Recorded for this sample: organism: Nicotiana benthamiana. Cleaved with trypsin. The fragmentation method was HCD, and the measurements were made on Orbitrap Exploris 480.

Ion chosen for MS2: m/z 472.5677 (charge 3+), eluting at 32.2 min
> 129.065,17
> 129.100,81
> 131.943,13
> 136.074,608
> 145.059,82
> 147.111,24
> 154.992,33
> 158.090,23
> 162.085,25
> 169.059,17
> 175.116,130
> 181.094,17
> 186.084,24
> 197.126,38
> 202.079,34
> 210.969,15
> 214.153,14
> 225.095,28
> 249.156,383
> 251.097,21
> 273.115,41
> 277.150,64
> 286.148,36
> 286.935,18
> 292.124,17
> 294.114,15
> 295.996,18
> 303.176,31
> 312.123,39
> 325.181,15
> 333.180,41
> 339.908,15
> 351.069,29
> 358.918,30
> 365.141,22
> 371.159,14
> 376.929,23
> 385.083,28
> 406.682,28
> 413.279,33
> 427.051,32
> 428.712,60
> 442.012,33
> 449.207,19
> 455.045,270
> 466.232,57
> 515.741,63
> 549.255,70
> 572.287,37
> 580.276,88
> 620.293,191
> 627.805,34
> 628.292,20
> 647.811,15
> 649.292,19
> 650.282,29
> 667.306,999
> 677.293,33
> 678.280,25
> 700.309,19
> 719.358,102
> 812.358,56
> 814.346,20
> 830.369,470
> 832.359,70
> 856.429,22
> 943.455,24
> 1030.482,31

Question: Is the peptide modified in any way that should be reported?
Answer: No, none.

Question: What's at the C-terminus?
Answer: The residue is arginine (R).

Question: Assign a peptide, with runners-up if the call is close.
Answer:
1. SGQISSHVASESAR	99%

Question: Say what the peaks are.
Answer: 175.116 y1; 333.180 y3; 549.255 y5; 620.293 y6; 719.358 y7; 856.429 y8; 428.712 y8 2+; 943.455 y9; 1030.482 y10; 515.741 y10 2+; 572.287 y11 2+; 145.059 b2; 273.115 b3; 158.090 y1-NH3; 627.805 y12-NH3 2+

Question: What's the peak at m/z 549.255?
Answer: The ion at m/z 549.255 is y5, corresponding to the last 5 residues (SESAR), charge 1+.

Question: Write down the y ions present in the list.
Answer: y1, y3, y5, y6, y7, y8, y9, y10 and y11.

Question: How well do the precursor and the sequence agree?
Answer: The theoretical value, m/z 472.5673, yields a relative error of +0.8 ppm.

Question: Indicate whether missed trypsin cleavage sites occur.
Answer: None present.